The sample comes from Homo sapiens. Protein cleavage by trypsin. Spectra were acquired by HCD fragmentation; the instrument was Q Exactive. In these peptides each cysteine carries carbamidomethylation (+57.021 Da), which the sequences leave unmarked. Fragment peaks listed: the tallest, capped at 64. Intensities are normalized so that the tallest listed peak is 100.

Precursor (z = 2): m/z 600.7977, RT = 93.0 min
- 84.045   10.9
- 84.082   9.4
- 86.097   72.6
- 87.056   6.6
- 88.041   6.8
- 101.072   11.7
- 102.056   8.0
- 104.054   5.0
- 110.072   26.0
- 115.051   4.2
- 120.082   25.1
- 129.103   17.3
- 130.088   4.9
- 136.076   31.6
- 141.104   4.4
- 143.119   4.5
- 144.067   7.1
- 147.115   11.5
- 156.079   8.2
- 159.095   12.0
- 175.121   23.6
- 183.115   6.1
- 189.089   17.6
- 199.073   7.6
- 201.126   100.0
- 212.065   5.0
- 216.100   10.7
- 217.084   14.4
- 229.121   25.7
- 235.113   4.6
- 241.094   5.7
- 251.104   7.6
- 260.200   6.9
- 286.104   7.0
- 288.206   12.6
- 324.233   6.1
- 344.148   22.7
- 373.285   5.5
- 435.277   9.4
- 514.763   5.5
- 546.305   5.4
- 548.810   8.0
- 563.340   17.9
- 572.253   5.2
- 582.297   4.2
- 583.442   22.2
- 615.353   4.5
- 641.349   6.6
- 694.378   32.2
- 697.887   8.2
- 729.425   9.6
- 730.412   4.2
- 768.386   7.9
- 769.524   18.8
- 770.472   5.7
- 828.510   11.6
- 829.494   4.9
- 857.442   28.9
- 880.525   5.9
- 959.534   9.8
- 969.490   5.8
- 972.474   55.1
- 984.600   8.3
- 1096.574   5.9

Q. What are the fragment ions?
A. 175.12 [y1+], 288.21 [y2+], 435.28 [y3+], 563.34 [y4+], 694.38 [y5+], 857.44 [y6+], 972.47 [y7+], 229.12 [b2+], 344.15 [b3+], 546.31 [y4-NH3+], 88.04 [a1+], 201.13 [a2+], 84.05 [imm(Q-NH3)], 86.10 [imm(L/I)], 101.07 [imm(Q)], 104.05 [imm(M)], 120.08 [imm(F)], 136.08 [imm(Y)]

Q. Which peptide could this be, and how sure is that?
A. DLDYMQFIR
Match probability: 99%

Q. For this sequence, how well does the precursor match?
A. Error +13.6 ppm vs. calculated m/z 600.7895.

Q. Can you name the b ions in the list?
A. b2 and b3.

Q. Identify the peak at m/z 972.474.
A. The m/z 972.474 peak is y7+, meaning the last 7 residues (DYMQFIR), charge 1+.